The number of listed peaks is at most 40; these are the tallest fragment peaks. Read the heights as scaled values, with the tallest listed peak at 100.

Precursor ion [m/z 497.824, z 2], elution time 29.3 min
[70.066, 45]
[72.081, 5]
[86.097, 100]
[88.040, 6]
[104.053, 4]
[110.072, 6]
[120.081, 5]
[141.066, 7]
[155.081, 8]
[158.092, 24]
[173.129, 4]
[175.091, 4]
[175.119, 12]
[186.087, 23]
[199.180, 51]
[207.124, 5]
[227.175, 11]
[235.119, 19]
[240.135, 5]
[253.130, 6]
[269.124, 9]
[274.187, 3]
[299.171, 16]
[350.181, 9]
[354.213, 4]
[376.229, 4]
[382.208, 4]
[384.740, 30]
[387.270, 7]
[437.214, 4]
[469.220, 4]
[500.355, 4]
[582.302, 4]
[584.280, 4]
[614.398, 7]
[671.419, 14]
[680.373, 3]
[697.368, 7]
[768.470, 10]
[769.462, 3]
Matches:
1. IIPGNIIVR - 99%
Matched intensity: 69%
Bonds covered: 7 of 8
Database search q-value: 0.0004
Precursor neutral mass: 993.633 Da
Residues whose order the peaks leave open: none
Peak identities:
y1 +R	175.12
y2 +V	274.19
y3 +I	387.27
y4 +I	500.36
y5 +N	614.40
y6 +G	671.42
y7 +P	768.47
y7²⁺	384.74
b2 +II	227.18
y1-NH3	158.09
y7-NH3²⁺	376.23
a2	199.18
PG internal	155.08
PGN internal	269.12
IPGN internal	382.21
immonium P	70.07
immonium V	72.08
immonium L/I	86.10

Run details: Proteolytic enzyme: trypsin. Tandem mass spectra were obtained on Q Exactive.